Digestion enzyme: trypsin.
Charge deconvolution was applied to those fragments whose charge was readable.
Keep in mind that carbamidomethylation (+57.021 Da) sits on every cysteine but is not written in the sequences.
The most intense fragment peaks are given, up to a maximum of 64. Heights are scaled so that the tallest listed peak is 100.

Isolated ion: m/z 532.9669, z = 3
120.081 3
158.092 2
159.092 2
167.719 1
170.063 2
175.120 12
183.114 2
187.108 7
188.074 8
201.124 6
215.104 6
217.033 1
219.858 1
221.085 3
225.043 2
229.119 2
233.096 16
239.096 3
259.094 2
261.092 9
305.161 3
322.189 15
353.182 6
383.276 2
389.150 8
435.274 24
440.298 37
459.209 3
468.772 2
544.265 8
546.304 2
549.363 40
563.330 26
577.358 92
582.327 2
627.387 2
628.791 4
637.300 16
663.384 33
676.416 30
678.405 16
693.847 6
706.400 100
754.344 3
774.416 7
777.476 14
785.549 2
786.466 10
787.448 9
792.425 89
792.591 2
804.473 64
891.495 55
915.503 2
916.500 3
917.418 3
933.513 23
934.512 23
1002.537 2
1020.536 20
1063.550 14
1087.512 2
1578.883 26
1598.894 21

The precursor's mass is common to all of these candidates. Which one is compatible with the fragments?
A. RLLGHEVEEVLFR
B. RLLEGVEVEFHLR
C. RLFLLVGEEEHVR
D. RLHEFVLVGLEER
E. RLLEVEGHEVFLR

A fits best. Counting the matched b and y ions gives 13 for A, 2 for B, 1 for C, 1 for D and 6 for E.

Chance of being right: 99%
Fragment annotation:
  706.400 b6
  577.358 b5
  792.425 y6
  891.495 y7
  549.363 a5
  440.298 b4
  663.384 y5
  435.274 y3
  934.512 b8
  1020.536 y8
  678.405 a6
  322.189 y2
  1063.550 b9
  175.120 y1
  774.416 y6-H2O
  201.124 int EV-CO
  305.161 y2-NH3
  916.500 b8-H2O
  120.081 immonium F
  229.119 int EV
  1002.537 y8-H2O
  259.094 int EE
  383.276 b3
  158.092 y1-NH3